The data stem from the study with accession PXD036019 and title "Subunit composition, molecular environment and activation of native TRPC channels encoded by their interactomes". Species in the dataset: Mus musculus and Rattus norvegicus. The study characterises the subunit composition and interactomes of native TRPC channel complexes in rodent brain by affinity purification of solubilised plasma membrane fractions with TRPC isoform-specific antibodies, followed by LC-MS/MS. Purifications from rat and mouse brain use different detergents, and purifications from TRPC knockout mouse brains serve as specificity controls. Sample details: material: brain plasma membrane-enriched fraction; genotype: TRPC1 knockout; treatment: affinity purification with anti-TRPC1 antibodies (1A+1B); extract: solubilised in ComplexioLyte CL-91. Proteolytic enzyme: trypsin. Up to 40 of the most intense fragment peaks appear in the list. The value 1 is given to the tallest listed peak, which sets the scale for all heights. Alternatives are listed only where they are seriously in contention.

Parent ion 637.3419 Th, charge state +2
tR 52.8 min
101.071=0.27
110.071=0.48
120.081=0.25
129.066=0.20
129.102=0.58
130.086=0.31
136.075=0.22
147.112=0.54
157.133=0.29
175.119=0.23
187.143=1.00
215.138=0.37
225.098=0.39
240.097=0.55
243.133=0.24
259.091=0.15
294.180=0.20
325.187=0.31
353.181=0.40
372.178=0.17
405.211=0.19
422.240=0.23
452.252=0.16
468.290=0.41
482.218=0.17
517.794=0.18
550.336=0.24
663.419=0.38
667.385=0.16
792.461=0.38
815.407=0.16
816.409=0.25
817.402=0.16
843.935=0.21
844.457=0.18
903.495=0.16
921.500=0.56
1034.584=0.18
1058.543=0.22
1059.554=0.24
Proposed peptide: [Gln->pyro-Glu]-QQIEELKQFK - 0.99
Backbone bonds with an ion: 8 of 9
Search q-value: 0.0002
Precursor neutral mass: 1272.669 Da
Order not shown by the fragments: Q1-Q2
Labelled peaks: y1-H2O = 129.102, y7 = 921.500, b2 = 240.097, y1 = 147.112, b3 = 353.181, y5 = 663.419, y6 = 792.461, IE-CO internal = 215.138, a3 = 325.187, y1-NH3 = 130.086, imm(Q) = 101.071, imm(F) = 120.081, y4 = 550.336, IE internal = 243.133, y3 = 422.240, y2 = 294.180, y3-NH3 = 405.211, y8 = 1034.584, y8²⁺ = 517.794, b4 = 482.218, IEE internal = 372.178, y7-H2O = 903.495, y7-H2O²⁺ = 452.252, EE internal = 259.091